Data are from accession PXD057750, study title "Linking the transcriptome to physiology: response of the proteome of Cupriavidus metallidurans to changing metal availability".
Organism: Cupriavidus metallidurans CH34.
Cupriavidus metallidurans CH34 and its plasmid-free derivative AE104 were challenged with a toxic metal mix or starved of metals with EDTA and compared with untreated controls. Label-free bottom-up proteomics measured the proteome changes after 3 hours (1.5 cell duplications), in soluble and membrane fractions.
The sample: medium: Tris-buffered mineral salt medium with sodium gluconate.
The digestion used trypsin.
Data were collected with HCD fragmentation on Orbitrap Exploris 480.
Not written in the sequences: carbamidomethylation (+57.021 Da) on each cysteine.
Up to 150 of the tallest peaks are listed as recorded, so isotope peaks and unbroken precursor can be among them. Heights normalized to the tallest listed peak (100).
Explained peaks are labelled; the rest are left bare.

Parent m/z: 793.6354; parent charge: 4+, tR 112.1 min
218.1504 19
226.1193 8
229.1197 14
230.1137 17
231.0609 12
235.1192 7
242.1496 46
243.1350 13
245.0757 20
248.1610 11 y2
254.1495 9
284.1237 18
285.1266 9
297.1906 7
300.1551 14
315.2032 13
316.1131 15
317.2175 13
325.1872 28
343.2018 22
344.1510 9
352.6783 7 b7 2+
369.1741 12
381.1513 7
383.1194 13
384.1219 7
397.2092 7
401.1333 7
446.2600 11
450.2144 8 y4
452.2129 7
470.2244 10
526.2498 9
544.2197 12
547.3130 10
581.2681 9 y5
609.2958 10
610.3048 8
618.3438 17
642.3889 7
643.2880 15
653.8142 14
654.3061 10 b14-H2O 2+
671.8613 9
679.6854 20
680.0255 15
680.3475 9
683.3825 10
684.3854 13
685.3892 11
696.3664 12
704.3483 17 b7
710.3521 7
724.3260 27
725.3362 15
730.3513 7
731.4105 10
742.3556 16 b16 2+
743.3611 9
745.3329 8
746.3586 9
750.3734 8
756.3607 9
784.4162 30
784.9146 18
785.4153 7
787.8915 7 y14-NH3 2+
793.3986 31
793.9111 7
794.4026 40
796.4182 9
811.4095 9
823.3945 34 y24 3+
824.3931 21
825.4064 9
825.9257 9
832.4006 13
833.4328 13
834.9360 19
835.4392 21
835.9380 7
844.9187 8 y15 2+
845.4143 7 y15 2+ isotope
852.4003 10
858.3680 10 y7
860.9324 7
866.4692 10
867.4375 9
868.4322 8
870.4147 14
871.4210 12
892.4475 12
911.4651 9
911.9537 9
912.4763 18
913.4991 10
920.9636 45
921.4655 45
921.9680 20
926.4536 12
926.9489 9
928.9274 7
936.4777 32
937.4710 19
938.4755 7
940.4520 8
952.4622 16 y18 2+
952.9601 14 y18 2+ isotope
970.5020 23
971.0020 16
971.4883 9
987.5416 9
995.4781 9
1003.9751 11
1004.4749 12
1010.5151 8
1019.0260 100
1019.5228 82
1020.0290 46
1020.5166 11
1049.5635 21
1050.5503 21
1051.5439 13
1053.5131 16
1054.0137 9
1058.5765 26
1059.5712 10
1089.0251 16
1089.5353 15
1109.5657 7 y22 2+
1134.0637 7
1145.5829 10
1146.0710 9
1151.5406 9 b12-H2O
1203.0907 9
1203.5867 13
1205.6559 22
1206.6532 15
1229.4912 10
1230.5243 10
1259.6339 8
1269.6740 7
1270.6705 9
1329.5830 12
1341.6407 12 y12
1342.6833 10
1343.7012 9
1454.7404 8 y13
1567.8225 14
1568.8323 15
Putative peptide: AHPGQVNYSSAGVGSAPHLGAELLNYMSDTK
P(correct): 0.90
Other contenders: n/a
PTMs: none
Chemical formula: C137H211N39O46S
Calculated monoisotopic mass: 3170.5091 Da
Error: +1.1 ppm
Bond coverage: 10 of 30
Taxon: Cupriavidus metallidurans
Neutral mass: 3170.512 Da
Likely also present: LGATPVGDTPQHFAQQIATEVAK (3+), giving y2 218.1504, b3 242.1496, y3 317.2175, y4 446.2600, y5 547.3130, y6 618.3438, y11 1205.6559, y14 1567.8225